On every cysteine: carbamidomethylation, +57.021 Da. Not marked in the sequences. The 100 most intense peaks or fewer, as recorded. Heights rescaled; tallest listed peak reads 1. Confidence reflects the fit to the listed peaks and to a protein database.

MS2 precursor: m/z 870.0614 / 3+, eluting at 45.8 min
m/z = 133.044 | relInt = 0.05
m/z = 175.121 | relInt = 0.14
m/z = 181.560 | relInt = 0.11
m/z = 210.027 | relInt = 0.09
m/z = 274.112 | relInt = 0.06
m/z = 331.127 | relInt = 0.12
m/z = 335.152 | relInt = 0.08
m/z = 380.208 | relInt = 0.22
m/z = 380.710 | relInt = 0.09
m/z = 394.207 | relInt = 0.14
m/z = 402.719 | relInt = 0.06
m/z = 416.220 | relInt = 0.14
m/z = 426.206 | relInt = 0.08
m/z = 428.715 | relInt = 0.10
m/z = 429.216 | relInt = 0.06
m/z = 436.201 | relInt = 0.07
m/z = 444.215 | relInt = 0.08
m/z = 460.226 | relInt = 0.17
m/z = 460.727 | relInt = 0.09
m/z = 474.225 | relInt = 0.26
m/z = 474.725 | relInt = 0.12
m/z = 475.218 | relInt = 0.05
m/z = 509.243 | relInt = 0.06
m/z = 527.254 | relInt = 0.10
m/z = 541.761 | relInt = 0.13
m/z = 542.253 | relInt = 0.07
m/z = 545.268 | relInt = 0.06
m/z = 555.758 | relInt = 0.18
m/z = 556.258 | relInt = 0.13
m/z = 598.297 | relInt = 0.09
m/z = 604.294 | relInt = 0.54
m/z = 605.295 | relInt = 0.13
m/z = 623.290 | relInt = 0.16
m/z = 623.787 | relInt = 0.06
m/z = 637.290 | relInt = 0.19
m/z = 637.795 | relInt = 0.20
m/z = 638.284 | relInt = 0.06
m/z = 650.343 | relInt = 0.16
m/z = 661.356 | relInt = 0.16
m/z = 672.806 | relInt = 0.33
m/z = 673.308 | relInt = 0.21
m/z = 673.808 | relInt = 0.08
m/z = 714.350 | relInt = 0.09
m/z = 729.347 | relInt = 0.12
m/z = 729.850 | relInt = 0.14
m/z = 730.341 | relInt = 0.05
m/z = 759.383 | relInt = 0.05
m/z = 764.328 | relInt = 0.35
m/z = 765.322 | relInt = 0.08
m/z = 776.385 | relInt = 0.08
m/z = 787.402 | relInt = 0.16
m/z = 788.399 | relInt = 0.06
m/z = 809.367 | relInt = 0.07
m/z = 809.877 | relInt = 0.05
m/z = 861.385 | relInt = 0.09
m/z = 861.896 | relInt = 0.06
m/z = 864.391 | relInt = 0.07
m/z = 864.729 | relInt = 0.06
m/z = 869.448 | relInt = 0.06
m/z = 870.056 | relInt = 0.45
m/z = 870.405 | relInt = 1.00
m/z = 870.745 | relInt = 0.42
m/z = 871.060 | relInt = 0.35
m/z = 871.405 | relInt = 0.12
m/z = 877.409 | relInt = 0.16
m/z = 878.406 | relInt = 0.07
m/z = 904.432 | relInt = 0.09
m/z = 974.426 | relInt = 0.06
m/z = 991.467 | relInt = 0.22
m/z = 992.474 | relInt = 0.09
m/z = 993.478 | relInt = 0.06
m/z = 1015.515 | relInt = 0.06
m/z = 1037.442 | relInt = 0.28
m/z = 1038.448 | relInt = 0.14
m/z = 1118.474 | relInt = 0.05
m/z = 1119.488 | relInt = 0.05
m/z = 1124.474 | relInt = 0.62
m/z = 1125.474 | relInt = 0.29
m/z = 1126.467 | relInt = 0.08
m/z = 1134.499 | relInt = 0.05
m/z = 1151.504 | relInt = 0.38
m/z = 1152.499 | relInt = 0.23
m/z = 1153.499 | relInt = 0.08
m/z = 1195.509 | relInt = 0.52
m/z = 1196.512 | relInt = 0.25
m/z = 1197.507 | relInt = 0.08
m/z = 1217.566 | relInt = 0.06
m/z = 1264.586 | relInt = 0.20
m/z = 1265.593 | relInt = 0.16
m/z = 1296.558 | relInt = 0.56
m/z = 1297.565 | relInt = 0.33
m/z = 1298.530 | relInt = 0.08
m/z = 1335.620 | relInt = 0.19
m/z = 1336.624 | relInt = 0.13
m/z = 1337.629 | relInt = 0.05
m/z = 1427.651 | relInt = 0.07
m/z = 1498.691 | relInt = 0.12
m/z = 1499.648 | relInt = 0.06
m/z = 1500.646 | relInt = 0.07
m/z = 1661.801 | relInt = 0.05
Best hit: HRDLAGHCYYALCSQDCQVVR
Est. probability: 0.99
Elemental formula: C108H166N36O34S3
Calculated mass: 2607.1529 Da
Share of listed intensity explained: 35%
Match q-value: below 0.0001
Source protein: Mucin-5AC (MUC5AC, P98088)
Position in protein: 4800-4820
Organism: Homo sapiens
Residues the ladder does not order: H1-G6, C17-Q18
Matched peaks: 133.044 [immonium C(cam)] | 175.121 [y1] | 394.207 [b7++] | 444.215 [y7-NH3++] | 474.225 [b8++] | 474.725 [b8++ 13C] | 555.758 [b9++] | 556.258 [b9++ 13C] | 637.290 [b10++] | 637.795 [b10++ 13C] | 650.343 [b6] | 661.356 [y5] | 672.806 [b11++] | 673.308 [b11++ 13C] | 673.808 [b11++ 13C2] | 729.347 [b12++] | 729.850 [b12++ 13C] | 776.385 [y6] | 787.402 [b7] | 788.399 [b7 13C] | 809.367 [b13++] | 864.391 [p-NH3+++] | 864.729 [p-NH3+++ 13C] | 904.432 [y7] | 974.426 [b16++] | 991.467 [y8] | 992.474 [y8 13C] | 993.478 [y8 13C2] | 1118.474 [b18++] | 1134.499 [y9-NH3] | 1151.504 [y9] | 1152.499 [y9 13C] | 1153.499 [y9 13C2] | 1264.586 [y10] | 1265.593 [y10 13C] | 1335.620 [y11] | 1336.624 [y11 13C] | 1337.629 [y11 13C2] | 1498.691 [y12]
Another precursor seems to contribute: SADGLTASCLCPATCR/2 at m/z 870.38, with 331.127 [b4] | 335.152 [y2] | 436.201 [y3] | 604.294 [y5] | 764.328 [y6] | 877.409 [y7] | 1037.442 [y8] | 1124.474 [y9] | 1195.509 [y10] | 1296.558 [y11]

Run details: Sample from Homo sapiens. The proteins had been digested by trypsin. MS instrument: Orbitrap Eclipse | fragmentation: HCD.